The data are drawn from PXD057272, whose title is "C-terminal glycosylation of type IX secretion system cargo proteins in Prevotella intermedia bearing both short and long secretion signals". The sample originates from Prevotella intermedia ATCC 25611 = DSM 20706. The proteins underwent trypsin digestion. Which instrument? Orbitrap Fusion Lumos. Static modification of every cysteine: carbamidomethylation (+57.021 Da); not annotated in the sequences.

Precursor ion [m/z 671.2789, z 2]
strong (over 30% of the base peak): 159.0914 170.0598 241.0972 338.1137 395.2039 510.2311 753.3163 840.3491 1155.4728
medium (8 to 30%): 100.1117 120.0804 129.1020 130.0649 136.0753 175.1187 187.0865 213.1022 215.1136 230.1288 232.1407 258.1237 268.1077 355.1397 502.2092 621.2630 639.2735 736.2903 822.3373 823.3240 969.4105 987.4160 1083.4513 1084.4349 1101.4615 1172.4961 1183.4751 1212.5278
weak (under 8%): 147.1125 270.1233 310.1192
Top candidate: no confident match
Precursor neutral mass: 1340.543 Da